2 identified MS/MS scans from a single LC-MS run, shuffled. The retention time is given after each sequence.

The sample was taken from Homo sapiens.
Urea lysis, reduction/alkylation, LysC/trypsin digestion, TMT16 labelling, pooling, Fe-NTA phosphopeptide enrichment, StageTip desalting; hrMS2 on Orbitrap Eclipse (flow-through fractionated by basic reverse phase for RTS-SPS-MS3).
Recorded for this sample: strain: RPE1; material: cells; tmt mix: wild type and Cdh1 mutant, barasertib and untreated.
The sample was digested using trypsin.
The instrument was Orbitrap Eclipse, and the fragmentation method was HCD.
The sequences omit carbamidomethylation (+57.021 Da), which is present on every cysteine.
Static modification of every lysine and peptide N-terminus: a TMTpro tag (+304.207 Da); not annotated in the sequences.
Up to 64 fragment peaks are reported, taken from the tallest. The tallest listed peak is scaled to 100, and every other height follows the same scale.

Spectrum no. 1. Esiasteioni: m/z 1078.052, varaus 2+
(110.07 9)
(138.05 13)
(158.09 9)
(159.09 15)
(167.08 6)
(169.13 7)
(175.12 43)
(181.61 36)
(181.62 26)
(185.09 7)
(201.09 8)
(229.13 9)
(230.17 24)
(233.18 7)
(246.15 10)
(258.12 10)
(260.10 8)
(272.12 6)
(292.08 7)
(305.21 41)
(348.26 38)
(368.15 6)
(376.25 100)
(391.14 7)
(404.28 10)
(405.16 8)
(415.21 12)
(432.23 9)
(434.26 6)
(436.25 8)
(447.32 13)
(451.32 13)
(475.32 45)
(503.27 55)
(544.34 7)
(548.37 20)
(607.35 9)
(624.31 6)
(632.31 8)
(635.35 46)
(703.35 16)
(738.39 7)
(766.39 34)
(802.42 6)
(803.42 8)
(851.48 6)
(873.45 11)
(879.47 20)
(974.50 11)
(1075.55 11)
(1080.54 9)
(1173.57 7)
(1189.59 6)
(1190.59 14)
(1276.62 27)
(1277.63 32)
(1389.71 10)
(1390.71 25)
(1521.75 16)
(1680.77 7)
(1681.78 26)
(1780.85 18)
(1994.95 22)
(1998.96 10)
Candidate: AVCMLSNTTAVAEAWAR (99%)
Marked peaks: 175.12 y1; 246.15 y2; 432.23 y3; 503.27 y4; 632.31 y5; 703.35 y6; 802.42 y7; 873.45 y8; 974.50 y9; 1075.55 y10; 1189.59 y11; 1276.62 y12; 1389.71 y13; 1680.77 y15; 376.25 b1; 475.32 b2; 635.35 b3; 766.39 b4; 879.47 b5; 1080.54 b7; 158.09 y1-NH3; 229.13 y2-NH3; 415.21 y3-NH3; 348.26 a1; 447.32 a2; 607.35 a3; 738.39 a4; 851.48 a5; 201.09 internal AE; 258.12 internal AW; 260.10 internal VC; 272.12 internal AEA; 292.08 internal CM; 391.14 internal VCM; 405.16 internal CML; 159.09 immonium W; 305.21 whole tag; 1277.63 y12 isotope
Recorded at 92.8 min

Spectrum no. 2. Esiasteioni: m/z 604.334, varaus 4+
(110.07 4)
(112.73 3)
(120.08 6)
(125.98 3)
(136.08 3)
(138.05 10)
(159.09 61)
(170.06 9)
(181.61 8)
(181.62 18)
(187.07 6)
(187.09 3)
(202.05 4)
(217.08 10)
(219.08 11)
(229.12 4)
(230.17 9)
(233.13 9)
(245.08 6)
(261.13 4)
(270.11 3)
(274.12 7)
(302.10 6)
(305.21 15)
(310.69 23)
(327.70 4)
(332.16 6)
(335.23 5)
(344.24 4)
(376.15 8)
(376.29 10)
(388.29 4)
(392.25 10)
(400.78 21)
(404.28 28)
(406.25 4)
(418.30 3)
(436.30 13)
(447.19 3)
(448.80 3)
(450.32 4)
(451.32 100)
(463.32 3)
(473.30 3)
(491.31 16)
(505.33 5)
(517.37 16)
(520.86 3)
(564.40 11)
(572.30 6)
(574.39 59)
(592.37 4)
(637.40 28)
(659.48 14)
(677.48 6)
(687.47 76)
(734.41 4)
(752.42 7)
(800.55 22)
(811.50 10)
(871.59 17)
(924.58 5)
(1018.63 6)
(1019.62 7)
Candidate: VLGILAM(+15.99)IDEGETDWK (99%)
Marked peaks: 451.32 y1; 637.40 y2; 752.42 y3; 404.28 b1; 517.37 b2; 574.39 b3; 687.47 b4; 800.55 b5; 871.59 b6; 1018.63 b7; 310.69 y2-NH3++; 734.41 y3-H2O; 376.29 a1; 659.48 a4; 187.07 internal EG; 217.08 internal TD; 219.08 internal AM(+15.99); 229.12 internal ID; 233.13 internal M(+15.99)I-CO; 245.08 internal DE; 261.13 internal M(+15.99)I; 302.10 internal DEG; 332.16 internal LAM(+15.99); 376.15 internal M(+15.99)ID; 447.19 internal AM(+15.99)ID; 159.09 immonium W; 305.21 whole tag; 1019.62 b7 isotope
Recorded at 135.0 min